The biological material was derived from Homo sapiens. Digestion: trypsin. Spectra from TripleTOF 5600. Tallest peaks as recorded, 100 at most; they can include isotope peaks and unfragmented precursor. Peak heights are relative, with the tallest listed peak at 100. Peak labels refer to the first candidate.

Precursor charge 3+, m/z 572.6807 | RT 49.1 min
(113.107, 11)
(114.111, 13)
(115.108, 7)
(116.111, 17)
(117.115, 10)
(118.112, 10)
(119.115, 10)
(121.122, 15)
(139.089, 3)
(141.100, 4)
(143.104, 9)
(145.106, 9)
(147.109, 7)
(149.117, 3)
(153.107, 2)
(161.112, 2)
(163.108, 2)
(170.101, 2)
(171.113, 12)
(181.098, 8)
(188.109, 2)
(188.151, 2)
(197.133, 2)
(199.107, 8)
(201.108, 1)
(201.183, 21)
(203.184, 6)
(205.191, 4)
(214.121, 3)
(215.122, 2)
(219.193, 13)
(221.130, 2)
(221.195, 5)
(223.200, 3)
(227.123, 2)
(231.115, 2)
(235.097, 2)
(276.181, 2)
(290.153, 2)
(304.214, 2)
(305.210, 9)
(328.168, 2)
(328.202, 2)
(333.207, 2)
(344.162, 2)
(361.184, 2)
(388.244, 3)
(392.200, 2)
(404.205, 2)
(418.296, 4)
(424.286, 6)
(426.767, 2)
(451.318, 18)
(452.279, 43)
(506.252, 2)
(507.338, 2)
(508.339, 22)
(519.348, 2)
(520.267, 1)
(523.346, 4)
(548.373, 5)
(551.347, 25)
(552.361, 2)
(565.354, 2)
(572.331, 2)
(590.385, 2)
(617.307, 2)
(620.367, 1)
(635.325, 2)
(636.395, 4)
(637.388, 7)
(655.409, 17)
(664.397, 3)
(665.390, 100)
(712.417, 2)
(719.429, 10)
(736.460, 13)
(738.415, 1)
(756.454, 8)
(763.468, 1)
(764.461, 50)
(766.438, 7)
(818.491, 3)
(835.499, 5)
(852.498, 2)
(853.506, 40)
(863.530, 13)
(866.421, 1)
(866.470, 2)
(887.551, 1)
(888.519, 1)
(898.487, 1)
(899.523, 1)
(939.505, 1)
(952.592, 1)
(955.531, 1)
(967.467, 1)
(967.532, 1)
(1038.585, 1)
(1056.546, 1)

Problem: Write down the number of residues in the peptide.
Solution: Length: 10 residues.

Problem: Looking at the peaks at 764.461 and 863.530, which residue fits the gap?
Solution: Subtraction gives 99.069, which matches the residue mass of valine (V) (99.068).

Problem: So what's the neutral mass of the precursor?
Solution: 1715.020 Da [(m/z − 1.00728) × 3].

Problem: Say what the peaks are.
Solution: y1 +K[+304.2054] = 451.318, y2 +G = 508.339, y3 +F = 655.409, y3^2+ = 328.202, y4 +T = 756.454, y5 +P = 853.506, b1 +[+304.2054]-F = 452.279, b2 +V = 551.347, b3 +N = 665.390, b4 +V = 764.461, b5 +V = 863.530, y5-H2O = 835.499, a1 = 424.286, a2 = 523.346, a3 = 637.388, a4 = 736.460, internal-PT-CO = 171.113, internal-PT-H2O = 181.098, internal-PT = 199.107, intact tag = 305.210, tag reporter = 113.107, tag reporter = 114.111, tag reporter = 115.108, tag reporter = 116.111, tag reporter = 117.115, tag reporter = 118.112, tag reporter = 119.115, tag reporter = 121.122

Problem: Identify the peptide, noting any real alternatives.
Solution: [+304.2054]-FVNVVPTFGK[+304.2054] [99%]

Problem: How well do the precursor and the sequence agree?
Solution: Error in ppm: -1.7 (calculated m/z 572.6817).

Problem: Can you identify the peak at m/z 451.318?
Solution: Ion y1 is the peak at m/z 451.318: the last residue (K), charge 1+.

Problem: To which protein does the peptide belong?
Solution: Ubiquitin-like FUBI-ribosomal protein eS30 fusion protein (FAU, P62861), residues 116 to 125.